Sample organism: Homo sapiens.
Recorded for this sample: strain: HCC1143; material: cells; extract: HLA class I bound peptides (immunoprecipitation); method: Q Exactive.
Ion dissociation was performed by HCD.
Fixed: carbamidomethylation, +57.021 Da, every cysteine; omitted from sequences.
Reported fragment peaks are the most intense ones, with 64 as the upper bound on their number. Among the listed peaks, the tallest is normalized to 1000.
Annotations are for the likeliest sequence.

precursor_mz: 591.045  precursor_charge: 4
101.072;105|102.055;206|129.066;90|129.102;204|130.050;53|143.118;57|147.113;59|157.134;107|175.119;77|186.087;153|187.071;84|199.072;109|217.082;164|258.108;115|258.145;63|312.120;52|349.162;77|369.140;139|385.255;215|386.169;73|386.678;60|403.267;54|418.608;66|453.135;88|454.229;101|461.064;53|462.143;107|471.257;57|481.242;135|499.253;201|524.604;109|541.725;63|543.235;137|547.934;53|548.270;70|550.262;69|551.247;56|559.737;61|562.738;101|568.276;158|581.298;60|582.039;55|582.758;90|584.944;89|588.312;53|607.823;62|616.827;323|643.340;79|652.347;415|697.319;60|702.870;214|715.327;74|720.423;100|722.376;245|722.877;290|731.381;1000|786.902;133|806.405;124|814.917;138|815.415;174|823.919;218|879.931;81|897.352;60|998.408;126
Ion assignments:
101.072,a1
102.055,immonium E
129.066,internal AG
129.102,y1-H2O
147.113,y1
186.087,internal GQ
187.071,internal EG
199.072,internal SE-H2O
217.082,internal SE
258.108,b2
258.145,y2-NH3
312.120,b3-NH3
369.140,b4-NH3
385.255,y3-H2O
386.169,b4
403.267,y3
471.257,a5
481.242,b5-H2O
499.253,b5
568.276,b6-H2O
588.312,y9++
607.823,y10-H2O++
616.827,y10++
643.340,y11-H2O++
652.347,y11++
697.319,b7-H2O
702.870,y12++
715.327,b7
722.376,y13-H2O++
722.877,y13-H2O++ isotope
731.381,y13++
786.902,y14-NH3++
814.917,y15-H2O++
815.415,y15-NH3++
823.919,y15++
879.931,y16-NH3++
Match: QEAGISEGQGTAGEEEEKKKQK - near certain, 99%
Calculated monoisotopic mass: 2360.1456 Da
Intensity explained: 73%
Taxon: Homo sapiens
Observed mass: 2360.151 Da
Stretches of unproven order: Q1-E2, A3-G4, S6-E7, G8-Q9, E14-K19, K20-Q21